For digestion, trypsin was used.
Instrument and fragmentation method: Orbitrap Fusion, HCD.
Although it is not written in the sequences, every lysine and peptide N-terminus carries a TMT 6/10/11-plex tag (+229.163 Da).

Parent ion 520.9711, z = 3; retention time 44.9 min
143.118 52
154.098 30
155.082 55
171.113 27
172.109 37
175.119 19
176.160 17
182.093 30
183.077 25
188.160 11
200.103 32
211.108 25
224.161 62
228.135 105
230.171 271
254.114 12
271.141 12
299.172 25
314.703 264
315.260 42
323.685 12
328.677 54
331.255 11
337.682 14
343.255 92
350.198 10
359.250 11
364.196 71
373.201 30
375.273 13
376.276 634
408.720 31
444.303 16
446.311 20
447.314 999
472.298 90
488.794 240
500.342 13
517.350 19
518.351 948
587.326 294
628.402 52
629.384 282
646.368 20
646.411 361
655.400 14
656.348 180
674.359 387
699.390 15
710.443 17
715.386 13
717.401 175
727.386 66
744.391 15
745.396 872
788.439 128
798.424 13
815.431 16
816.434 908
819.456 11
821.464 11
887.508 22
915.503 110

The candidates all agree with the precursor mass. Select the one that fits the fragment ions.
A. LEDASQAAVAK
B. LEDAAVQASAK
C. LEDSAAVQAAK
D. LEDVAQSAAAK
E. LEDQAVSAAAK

Option C. b and y ion matches: 7 for A, 6 for B, 12 for C, 7 for D and 8 for E.

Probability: 0.99
Assigned peaks: 376.276 is y1+ +K; 447.314 is y2+ +A; 224.161 is y2++; 518.351 is y3+ +A; 646.411 is y4+ +Q; 343.255 is b1+ +L; 472.298 is b2+ +E; 587.326 is b3+ +D; 674.359 is b4+ +S; 745.396 is b5+ +A; 816.434 is b6+ +A; 915.503 is b7+ +V; 359.250 is y1-NH3+; 500.342 is y3-H2O+; 628.402 is y4-H2O+; 629.384 is y4-NH3+; 656.348 is b4-H2O+; 727.386 is b5-H2O+; 798.424 is b6-H2O+; 315.260 is a1+; 444.303 is a2+; 646.368 is a4+; 717.401 is a5+; 788.439 is a6+; 887.508 is a7+; 143.118 is int AV-CO; 171.113 is int AV; 172.109 is int QA-CO; 200.103 is int QA; 228.135 is int VQ; 271.141 is int QAA; 299.172 is int AVQ; 230.171 is intact tag